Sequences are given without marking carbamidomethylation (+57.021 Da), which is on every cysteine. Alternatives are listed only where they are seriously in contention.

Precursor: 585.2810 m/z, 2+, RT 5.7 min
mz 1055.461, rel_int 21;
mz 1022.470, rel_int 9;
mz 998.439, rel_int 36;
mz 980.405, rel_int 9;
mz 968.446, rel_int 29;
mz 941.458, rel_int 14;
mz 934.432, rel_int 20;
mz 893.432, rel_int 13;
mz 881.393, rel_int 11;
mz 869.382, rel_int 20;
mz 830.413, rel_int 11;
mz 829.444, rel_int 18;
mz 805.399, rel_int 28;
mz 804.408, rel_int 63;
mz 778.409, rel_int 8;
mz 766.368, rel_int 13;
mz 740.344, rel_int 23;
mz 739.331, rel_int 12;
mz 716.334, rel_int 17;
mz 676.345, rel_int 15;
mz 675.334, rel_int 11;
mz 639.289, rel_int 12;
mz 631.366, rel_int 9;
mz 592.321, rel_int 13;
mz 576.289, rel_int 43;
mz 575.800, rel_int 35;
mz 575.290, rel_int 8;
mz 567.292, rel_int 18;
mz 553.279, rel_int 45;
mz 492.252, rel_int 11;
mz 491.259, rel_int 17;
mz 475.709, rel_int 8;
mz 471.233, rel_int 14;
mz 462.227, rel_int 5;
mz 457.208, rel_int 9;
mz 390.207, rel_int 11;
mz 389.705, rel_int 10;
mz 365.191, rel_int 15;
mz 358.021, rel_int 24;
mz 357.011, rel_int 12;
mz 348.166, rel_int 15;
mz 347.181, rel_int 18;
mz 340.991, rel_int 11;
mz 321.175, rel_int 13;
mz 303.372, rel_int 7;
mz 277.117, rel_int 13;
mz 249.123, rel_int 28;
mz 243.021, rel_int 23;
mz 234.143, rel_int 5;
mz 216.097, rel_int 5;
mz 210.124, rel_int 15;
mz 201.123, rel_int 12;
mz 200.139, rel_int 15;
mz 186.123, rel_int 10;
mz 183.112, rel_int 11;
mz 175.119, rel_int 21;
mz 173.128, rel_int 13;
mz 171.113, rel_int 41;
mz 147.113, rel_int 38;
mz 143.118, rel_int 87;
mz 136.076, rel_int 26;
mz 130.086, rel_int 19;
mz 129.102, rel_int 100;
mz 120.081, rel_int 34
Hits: {"FEDM[+15.9949]KENLK": 0.90}
Calculated mass: 1168.5434 Da; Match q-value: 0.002; Source protein: 3-mercaptopyruvate sulfurtransferase (MPST, A0A2B4S1Z3); Organism: Stylophora pistillata; Observed mass: 1168.547 Da
Annotation: 120.08 = imm F, 129.10 = y1-H2O+, 130.09 = y1-NH3+, 147.11 = y1+, 249.12 = a2+, 277.12 = b2+, 389.71 = y6++, 553.28 = parent-CH4SO++, 631.37 = y5+, 778.41 = y6+, 893.43 = y7+, 1022.47 = y8+
Likely also present: QVHPDTGISSK (2+), giving 234.14 = y2+, 321.18 = y3+, 365.19 = b3+, 592.32 = y6+, 804.41 = y8+, 941.46 = y9+

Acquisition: The sample analysed here came from Stylophora pistillata. The sample: material: whole body tissue; treatment: seawater pCO2 ~940 ppm; time: 62 days; medium: seawater at 28 C; method: Q Exactive HF, label-free. The peptides result from digestion with trypsin. Tandem mass spectra were obtained by HCD.